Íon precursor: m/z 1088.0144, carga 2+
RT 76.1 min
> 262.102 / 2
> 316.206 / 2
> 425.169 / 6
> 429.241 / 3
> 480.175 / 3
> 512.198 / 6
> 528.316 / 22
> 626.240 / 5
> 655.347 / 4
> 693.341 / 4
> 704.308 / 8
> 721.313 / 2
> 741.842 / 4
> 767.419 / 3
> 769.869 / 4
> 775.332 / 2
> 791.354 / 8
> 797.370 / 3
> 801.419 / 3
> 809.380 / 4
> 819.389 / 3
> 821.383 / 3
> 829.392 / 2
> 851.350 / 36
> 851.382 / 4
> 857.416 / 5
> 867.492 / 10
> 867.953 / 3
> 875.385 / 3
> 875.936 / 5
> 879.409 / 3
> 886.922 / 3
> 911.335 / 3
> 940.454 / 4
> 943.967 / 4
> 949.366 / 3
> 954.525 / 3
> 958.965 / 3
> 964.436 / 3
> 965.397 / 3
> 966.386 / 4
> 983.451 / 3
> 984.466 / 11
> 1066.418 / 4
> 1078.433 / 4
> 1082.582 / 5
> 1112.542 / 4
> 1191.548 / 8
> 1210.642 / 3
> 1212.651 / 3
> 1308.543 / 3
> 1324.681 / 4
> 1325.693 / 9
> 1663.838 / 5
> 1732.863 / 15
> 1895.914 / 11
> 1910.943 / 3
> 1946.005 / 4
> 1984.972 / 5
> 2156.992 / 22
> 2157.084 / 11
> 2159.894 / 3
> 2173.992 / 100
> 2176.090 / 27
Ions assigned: 851.350 y6, 965.397 y7 +N, 1191.548 y9 +LL, 984.466 b10, 1210.642 b12 +LL, 1324.681 b13 +N, 704.308 y5-H2O
Peptide matches:
* DDSSGLVVPNLLNEWEMEK (confidence 60%)

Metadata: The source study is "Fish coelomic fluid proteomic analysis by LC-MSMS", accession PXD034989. Digestion: trypsin. Measured on timsTOF Pro.